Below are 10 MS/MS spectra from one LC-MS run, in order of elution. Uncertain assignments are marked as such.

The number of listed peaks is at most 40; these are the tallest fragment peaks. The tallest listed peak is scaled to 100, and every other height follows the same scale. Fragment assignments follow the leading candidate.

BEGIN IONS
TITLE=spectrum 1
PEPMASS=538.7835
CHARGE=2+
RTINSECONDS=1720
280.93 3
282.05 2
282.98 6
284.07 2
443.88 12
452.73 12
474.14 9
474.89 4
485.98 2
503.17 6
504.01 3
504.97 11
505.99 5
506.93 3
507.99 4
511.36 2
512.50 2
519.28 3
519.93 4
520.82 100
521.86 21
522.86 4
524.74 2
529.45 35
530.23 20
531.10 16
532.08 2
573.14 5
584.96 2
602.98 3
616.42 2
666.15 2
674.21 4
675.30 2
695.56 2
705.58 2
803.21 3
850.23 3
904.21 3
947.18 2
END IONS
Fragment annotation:
529.45 p-H2O 2+
452.73 y(8) 2+
474.14 y(4)
503.17 y(9) 2+
573.14 y(5)
674.21 y(6)
602.98 b(6)
504.01 b(5)
904.21 y(8)
803.21 y(7)
485.98 b(5)-H2O
Sequence: ATTETVDALR [85%]

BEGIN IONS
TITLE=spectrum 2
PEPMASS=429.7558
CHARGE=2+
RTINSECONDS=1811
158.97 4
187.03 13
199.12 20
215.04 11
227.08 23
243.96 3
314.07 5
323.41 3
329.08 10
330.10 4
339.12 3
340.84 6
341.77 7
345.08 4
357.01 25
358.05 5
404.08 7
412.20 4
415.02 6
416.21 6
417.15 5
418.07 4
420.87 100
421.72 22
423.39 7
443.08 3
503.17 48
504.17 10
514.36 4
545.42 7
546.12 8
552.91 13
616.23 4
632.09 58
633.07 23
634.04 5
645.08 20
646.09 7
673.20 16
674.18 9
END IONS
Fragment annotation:
420.87 p-H2O 2+
632.09 y(6)
633.07 y(6) isotope
227.08 b(2)
199.12 a(2)
314.07 a(3)
345.08 y(3)
443.08 b(4)
Sequence: LIDTAGIR [15%] / LLDTAGIR [15%]

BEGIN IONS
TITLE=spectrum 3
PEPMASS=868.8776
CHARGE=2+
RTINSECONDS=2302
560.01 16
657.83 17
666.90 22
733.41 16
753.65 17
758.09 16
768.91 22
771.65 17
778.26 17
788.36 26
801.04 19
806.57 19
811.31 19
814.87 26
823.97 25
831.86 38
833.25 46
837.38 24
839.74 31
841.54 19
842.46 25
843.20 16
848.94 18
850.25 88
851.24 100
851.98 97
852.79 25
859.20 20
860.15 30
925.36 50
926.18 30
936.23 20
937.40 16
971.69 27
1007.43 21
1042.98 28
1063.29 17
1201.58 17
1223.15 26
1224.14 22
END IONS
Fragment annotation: -
Sequence: no peptide assigned

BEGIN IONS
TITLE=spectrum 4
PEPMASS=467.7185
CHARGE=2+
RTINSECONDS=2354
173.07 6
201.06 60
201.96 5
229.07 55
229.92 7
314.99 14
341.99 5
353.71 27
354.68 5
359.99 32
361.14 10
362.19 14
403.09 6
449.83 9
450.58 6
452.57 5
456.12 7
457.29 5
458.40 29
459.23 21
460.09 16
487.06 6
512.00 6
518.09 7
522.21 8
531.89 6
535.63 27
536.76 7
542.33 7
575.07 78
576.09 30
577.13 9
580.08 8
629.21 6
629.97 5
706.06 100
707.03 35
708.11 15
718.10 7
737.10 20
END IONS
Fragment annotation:
706.06 y(6)
575.07 y(5)
201.06 a(2)
229.07 b(2)
707.03 y(6) isotope
359.99 b(3)
576.09 y(5) isotope
458.40 p-H2O 2+
353.71 y(6) 2+
361.14 b(3) isotope
518.09 y(4)
403.09 y(3)
531.89 b(5)
341.99 b(3)-H2O
Sequence: DLMGDVER [65%]

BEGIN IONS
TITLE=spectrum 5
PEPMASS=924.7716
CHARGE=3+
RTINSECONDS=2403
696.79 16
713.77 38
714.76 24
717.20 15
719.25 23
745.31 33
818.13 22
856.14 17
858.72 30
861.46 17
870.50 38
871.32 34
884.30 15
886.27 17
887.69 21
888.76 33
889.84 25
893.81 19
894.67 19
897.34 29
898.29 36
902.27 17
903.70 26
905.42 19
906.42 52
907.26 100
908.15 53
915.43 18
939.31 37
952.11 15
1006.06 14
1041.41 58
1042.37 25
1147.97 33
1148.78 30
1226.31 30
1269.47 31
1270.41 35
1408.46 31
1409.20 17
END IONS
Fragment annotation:
1041.41 y(19) 2+
1147.97 y(21) 2+
1226.31 y(23) 2+
719.25 y(13) 2+
818.13 y(23) 3+
902.27 b(17) 2+
717.20 b(14) 2+
1006.06 y(18) 2+
Sequence: SM(+15.99)SGVNVANDTDQPKQDLPEVSPEAK [90%]

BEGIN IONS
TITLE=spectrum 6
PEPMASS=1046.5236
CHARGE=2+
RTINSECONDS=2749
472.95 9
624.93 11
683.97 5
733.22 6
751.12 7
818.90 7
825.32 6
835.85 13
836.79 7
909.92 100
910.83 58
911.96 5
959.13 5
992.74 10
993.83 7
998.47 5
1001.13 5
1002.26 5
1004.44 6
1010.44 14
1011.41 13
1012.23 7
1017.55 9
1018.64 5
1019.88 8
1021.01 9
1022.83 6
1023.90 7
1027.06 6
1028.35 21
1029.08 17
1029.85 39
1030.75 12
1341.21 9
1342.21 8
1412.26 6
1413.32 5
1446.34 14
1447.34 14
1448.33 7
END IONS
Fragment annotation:
909.92 y(18) 2+
Sequence: IC(+57.02)PPVIAPENPGNPTTAESK [35%]

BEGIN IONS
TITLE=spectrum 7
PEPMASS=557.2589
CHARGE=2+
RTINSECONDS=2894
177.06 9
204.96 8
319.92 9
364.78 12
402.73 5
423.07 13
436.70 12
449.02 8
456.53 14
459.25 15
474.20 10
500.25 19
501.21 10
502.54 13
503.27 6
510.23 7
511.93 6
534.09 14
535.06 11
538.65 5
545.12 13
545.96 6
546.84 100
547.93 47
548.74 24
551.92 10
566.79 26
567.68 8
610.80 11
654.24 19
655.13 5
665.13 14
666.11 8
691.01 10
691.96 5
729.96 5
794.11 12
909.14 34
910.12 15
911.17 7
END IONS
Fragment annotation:
909.14 y(7)
910.12 y(7) isotope
665.13 y(5)
534.09 y(4)-H2O or a(5)
423.07 y(3)
794.11 y(6)
691.01 b(6)
551.92 y(4)
319.92 b(3)
204.96 b(2)
449.02 b(4)
691.96 b(6) isotope
Sequence: GFDEIEFEK [80%]

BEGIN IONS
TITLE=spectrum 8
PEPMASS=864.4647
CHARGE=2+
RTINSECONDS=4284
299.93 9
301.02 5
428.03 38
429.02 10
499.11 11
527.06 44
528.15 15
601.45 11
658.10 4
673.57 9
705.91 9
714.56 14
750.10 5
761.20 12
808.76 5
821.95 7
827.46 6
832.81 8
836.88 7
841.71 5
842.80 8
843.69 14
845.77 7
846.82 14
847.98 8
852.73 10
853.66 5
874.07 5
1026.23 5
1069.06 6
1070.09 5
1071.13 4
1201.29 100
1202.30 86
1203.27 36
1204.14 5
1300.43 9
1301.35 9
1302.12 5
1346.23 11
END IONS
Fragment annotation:
1201.29 y(11)
1202.30 y(11) isotope
527.06 b(4)
428.03 b(3)
714.56 y(13) 2+
761.20 y(7)
601.45 y(11) 2+
499.11 a(4)
429.02 b(3) isotope
1300.43 y(12)
299.93 b(2)
1301.35 y(12) isotope
705.91 y(13)-H2O 2+
Sequence: LWQVPETLSEDVLAK [30%] / LWQVPETLSEEVLGK [25%]

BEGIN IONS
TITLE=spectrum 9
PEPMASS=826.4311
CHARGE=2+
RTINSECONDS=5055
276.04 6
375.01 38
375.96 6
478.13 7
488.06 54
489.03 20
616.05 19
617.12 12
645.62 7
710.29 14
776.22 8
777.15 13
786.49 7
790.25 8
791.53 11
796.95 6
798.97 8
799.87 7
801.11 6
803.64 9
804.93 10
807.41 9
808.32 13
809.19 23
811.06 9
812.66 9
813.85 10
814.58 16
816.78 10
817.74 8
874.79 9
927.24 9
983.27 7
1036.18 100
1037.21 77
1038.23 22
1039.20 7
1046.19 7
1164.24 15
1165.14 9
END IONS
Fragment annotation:
1036.18 y(9)
1037.21 y(9) isotope
488.06 b(4)
375.01 b(3)
489.03 b(4) isotope
616.05 b(5)
1164.24 y(10)
777.15 y(13) 2+
1165.14 y(10) isotope
776.22 y(7)
1046.19 b(9)
478.13 y(4)
375.96 b(3) isotope
Sequence: (+42.01)-GFQLQPYGIQSMLK [65%]

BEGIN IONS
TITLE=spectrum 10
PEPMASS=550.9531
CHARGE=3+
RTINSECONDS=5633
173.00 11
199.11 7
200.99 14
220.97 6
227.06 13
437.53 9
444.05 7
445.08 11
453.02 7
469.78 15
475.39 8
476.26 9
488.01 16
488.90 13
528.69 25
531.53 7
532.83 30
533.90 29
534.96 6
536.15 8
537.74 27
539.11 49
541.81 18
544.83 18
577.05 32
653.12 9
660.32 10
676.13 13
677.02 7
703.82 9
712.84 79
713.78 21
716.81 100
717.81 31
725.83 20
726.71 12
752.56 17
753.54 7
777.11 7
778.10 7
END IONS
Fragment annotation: -
Sequence: unassigned

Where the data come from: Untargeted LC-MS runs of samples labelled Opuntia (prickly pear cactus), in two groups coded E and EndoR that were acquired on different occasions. The digesting enzyme was trypsin. Method used for fragmentation: CID. Fragment m/z values are accurate only to about 0.5.